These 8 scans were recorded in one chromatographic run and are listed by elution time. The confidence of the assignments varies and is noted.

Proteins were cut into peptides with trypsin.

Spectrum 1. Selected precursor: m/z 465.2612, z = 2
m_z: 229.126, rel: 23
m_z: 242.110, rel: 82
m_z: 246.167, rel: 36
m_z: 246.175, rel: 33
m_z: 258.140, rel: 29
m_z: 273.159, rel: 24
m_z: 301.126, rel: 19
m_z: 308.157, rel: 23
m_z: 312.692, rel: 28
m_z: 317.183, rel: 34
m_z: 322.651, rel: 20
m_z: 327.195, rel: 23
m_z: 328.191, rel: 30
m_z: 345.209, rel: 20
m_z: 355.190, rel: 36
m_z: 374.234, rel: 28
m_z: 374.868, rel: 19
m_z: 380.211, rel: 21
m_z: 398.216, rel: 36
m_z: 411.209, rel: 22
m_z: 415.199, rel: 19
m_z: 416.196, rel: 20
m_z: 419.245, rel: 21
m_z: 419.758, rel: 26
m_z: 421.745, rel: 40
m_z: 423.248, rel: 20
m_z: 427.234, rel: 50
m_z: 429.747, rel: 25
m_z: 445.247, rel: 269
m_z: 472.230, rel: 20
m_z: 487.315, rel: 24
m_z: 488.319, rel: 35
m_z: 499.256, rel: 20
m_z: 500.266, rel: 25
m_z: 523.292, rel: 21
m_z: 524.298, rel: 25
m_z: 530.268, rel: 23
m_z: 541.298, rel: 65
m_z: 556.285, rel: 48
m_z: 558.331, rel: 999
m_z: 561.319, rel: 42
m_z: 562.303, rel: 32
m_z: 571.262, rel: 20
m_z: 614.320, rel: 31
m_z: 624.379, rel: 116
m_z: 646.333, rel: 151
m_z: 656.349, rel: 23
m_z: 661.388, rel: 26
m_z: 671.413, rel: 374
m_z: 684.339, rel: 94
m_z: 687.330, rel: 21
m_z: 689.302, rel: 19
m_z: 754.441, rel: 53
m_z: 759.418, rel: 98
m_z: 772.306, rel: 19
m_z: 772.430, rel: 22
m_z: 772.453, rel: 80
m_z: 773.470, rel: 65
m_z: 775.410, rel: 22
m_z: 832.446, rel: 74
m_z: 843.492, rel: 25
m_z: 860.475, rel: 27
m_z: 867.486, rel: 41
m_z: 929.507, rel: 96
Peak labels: no assignments
ID: unidentified

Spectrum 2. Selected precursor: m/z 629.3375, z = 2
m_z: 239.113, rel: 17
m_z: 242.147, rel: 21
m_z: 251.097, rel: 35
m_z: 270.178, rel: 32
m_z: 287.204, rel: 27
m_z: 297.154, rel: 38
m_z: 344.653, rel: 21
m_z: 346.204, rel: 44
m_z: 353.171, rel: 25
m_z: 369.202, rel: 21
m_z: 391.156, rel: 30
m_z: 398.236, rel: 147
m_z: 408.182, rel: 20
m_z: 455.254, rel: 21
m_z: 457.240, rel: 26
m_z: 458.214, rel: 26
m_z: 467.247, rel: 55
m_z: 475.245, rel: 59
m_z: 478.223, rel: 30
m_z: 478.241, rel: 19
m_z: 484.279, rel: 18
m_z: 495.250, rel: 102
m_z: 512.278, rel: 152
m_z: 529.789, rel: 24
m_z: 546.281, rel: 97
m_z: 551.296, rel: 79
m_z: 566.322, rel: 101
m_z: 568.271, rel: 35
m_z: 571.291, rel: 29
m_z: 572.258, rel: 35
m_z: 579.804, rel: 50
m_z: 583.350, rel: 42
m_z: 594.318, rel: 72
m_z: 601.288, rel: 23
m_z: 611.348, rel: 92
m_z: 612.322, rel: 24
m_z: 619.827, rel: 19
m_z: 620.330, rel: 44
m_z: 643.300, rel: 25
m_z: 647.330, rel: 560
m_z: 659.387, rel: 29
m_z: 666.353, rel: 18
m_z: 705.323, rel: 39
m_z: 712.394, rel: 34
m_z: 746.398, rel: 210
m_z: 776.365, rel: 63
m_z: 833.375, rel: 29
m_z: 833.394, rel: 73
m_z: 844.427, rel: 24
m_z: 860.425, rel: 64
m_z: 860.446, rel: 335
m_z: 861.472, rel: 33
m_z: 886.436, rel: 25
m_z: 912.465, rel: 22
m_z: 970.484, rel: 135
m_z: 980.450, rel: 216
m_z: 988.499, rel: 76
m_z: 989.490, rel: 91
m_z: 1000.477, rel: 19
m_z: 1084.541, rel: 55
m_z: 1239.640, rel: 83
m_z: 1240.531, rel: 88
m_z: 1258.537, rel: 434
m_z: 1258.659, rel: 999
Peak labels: no assignments
ID: unknown

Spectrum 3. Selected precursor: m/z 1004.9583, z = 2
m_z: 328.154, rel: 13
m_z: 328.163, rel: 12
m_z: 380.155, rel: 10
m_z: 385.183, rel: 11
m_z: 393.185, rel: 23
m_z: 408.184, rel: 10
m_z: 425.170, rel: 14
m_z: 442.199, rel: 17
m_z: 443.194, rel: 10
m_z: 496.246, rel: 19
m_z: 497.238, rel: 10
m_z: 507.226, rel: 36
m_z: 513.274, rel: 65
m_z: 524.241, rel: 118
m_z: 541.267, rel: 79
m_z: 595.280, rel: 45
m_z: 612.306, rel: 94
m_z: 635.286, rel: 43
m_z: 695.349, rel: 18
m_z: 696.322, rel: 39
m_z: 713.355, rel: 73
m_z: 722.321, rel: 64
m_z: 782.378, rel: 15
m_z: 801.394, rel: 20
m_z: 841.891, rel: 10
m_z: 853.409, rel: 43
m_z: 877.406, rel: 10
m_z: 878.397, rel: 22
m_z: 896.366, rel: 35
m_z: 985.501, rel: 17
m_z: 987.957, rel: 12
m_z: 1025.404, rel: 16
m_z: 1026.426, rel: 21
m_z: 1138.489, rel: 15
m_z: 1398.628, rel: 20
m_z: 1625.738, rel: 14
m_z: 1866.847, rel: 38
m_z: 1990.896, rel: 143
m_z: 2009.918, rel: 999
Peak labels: [(896.366, "y7"), (1025.404, "y8 +E"), (1138.489, "y9 +L"), (1866.847, "y18"), (328.163, "b4"), (385.183, "b5 +G"), (442.199, "b6 +G"), (541.267, "b7 +V"), (612.306, "b8 +A"), (713.355, "b9 +T"), (425.170, "b6-NH3"), (524.241, "b7-NH3"), (595.280, "b8-NH3"), (695.349, "b9-H2O"), (696.322, "b9-NH3"), (782.378, "b10-H2O"), (853.409, "b11-H2O"), (513.274, "a7")]
ID: AANAGGVATSALEM[Oxidation]C[Carbamidomethyl]QNSAR[Methyl]
Match probability: 0.65
Not ruled out: AANAGGVATSALE[Methyl]M[Oxidation]C[Carbamidomethyl]QNSAR, 0.20
The doubt is over which residue is modified.

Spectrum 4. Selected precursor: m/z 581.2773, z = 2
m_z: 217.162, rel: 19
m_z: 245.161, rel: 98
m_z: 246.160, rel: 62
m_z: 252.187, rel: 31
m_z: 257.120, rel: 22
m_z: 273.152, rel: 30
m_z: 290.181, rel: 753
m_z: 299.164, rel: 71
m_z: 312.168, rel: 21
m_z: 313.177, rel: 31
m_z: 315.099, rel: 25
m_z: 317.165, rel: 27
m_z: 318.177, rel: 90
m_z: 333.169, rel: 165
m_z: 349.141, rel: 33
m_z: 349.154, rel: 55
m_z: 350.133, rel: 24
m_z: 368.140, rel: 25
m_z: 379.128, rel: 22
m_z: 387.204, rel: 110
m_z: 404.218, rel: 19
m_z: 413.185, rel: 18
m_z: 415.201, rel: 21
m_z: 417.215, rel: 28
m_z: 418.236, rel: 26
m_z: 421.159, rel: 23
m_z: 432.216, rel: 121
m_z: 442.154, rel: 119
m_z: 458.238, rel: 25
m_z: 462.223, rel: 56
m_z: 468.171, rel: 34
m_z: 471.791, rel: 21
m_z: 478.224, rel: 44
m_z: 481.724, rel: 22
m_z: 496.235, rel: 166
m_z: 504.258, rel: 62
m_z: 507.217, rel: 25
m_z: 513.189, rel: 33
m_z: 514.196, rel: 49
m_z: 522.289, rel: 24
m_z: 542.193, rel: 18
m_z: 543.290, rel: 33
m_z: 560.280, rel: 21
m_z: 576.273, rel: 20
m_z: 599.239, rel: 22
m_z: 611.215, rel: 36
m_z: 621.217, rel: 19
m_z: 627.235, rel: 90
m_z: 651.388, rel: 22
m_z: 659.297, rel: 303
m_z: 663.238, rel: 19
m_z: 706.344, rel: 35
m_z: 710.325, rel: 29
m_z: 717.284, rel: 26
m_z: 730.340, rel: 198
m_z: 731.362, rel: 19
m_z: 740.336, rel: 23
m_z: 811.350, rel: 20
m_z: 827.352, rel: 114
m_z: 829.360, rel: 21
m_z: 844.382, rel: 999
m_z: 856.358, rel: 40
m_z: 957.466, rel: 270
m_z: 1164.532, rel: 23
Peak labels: [(333.169, "y3 +DAK"), (496.235, "y4 +Y"), (659.297, "y5 +Y"), (730.340, "y6 +A"), (844.382, "y7 +N"), (957.466, "y8 +L"), (318.177, "b2 +[Carbamidomethyl]-FL"), (432.216, "b3 +N"), (478.224, "y4-H2O"), (827.352, "y7-NH3"), (415.201, "b3-NH3"), (290.181, "a2"), (404.218, "a3"), (350.133, "internal YDA"), (442.154, "internal YYD"), (513.189, "internal AYYD")]
ID: [Carbamidomethyl]-FLNAYYDAK
Match probability: 0.85

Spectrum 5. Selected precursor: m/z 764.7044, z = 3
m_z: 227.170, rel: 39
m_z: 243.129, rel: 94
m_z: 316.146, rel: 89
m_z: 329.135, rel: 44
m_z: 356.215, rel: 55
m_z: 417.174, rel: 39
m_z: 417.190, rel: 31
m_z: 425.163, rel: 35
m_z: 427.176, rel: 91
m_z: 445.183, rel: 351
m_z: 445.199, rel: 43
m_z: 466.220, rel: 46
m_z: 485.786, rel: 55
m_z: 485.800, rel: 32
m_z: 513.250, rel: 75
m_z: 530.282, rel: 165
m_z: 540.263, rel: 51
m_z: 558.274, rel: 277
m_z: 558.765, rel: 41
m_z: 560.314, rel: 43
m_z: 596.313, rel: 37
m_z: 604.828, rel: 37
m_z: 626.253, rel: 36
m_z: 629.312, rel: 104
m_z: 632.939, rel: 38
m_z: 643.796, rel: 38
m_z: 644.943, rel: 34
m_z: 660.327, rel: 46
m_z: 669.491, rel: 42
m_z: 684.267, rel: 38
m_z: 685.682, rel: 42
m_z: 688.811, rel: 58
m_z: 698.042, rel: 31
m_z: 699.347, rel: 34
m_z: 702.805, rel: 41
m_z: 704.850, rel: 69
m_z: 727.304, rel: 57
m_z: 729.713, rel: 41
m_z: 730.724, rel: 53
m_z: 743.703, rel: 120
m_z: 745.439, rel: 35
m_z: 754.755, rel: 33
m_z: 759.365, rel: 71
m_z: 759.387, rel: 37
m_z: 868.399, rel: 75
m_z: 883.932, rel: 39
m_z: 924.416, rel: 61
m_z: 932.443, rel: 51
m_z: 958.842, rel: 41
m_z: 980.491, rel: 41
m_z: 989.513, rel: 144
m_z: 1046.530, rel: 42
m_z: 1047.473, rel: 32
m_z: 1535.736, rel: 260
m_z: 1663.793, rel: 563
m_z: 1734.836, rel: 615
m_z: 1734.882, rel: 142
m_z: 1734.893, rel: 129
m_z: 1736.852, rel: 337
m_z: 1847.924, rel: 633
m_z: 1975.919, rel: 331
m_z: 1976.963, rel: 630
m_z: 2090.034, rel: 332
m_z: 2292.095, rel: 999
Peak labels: [(1535.736, "y13"), (1663.793, "y14 +Q"), (1734.836, "y15 +A"), (1847.924, "y16 +I"), (1976.963, "y17 +E"), (2090.034, "y18 +I"), (316.146, "b3 +SDI"), (445.199, "b4 +E"), (558.274, "b5 +I"), (629.312, "b6 +A"), (759.365, "y13-H2O++"), (427.176, "b4-H2O"), (540.263, "b5-H2O"), (868.399, "b8-H2O"), (530.282, "a5"), (2292.095, "prec"), (356.215, "internal IEI")]
ID: SDIEIAQECEM[Oxidation]QPITKIAEK
Match probability: 0.85

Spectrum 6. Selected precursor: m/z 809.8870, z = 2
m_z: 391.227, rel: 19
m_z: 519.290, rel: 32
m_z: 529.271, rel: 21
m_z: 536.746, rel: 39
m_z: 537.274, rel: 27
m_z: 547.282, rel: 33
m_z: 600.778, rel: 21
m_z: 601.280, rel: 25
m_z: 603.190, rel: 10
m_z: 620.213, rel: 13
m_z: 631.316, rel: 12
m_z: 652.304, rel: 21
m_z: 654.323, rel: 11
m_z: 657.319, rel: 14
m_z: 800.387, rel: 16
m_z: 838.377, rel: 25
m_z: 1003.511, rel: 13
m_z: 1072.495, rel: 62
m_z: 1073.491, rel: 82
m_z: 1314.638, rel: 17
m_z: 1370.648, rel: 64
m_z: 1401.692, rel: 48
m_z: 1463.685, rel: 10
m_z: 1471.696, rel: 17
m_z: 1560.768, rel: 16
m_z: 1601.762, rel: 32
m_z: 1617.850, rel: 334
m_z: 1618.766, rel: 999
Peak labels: [(537.274, "y4"), (652.304, "y5 +D"), (838.377, "y6 +W"), (1072.495, "y8 +PH"), (536.746, "y8++"), (600.778, "y10++ +GA"), (657.319, "y11++ +L"), (1370.648, "y12 +G"), (1471.696, "y13 +T"), (547.282, "b6"), (529.271, "b6-H2O"), (519.290, "a6"), (1618.766, "prec"), (601.280, "y10++ 13C"), (1073.491, "y8 13C")]
ID: FTGLGAPHWDQYAR
Match probability: 0.99

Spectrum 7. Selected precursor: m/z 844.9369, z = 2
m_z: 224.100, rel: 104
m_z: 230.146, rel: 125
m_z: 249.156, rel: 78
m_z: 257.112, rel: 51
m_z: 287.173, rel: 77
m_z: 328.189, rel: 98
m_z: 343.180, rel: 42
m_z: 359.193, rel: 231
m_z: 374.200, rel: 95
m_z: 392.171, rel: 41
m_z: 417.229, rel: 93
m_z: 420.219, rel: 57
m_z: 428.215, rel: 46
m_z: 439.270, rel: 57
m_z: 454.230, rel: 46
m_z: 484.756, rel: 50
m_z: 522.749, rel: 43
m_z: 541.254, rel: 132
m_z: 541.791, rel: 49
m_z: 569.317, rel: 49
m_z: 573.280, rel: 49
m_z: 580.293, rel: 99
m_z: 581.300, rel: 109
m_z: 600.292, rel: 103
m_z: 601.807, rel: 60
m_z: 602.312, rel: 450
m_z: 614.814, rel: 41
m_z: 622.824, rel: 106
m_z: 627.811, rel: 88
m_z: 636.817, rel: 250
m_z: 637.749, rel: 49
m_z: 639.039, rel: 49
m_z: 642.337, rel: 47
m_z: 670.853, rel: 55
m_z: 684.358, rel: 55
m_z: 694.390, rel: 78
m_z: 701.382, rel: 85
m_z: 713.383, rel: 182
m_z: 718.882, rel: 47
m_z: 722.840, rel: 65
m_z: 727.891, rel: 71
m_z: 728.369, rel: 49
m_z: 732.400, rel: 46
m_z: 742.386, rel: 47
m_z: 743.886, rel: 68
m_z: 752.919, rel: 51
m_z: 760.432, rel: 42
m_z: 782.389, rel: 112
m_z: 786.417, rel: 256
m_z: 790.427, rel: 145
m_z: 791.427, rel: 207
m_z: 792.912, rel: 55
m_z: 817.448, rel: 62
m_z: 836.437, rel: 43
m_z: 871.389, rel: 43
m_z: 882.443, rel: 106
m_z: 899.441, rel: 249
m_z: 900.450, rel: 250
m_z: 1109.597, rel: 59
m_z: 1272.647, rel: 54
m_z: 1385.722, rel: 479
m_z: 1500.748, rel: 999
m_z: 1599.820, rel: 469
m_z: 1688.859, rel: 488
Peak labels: [(417.229, "y4"), (580.293, "y5 +Y"), (790.427, "y7 +PL"), (230.146, "b2 +TK"), (359.193, "b3 +E"), (600.292, "b6 +PGS"), (713.383, "b7 +L"), (899.441, "b9 +GE"), (1109.597, "b11 +PL"), (1272.647, "b12 +Y"), (636.817, "b12++"), (1385.722, "b13 +L"), (1500.748, "b14 +D"), (1599.820, "b15 +V"), (627.811, "b12-H2O++"), (684.358, "b13-H2O++"), (791.427, "b15-H2O++"), (836.437, "prec-NH3++"), (1688.859, "prec"), (602.312, "internal PLYLD"), (701.382, "internal PLYLDV"), (900.450, "b9 13C")]
ID: TKEPGSLGEPLYLDVA
Match probability: 0.99

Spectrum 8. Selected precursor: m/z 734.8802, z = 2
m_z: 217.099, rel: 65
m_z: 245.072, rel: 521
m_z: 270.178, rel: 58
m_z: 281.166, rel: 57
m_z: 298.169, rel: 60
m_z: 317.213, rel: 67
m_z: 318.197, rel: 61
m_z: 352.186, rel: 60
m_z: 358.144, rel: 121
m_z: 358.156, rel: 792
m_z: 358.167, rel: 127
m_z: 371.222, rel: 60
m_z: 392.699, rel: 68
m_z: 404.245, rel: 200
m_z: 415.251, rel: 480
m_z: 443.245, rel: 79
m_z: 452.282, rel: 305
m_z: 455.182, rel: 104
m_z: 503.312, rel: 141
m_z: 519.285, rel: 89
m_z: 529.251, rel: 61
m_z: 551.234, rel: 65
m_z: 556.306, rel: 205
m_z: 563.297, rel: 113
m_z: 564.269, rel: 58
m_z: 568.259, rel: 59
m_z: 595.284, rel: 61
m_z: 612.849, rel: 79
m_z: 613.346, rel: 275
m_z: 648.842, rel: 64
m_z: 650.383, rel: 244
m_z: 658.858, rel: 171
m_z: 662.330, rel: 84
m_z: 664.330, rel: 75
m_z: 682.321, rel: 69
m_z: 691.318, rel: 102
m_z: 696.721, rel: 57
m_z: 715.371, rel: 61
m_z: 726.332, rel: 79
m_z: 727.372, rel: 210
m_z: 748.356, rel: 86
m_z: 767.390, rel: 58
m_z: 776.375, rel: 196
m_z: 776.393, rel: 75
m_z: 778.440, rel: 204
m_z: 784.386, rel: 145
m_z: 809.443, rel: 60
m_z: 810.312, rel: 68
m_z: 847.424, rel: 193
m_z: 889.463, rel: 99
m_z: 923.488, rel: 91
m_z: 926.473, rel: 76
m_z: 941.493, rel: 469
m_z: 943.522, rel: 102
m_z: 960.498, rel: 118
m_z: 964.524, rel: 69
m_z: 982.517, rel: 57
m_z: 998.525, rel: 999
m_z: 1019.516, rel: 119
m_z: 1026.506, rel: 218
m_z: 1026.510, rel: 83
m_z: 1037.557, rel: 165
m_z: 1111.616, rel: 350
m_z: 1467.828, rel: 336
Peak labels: [(317.213, "y3 +LGK"), (404.245, "y4 +S"), (503.312, "y5 +V"), (650.383, "y6 +F"), (778.440, "y7 +Q"), (941.493, "y8 +Y"), (998.525, "y9 +G"), (1111.616, "y10 +I"), (556.306, "y10++"), (612.849, "y11++ +I"), (245.072, "b2 +DE"), (358.156, "b3 +I"), (691.318, "b6 +IGY"), (923.488, "y8-H2O")]
ID: DEIIGYQFVSLGK
Match probability: 0.99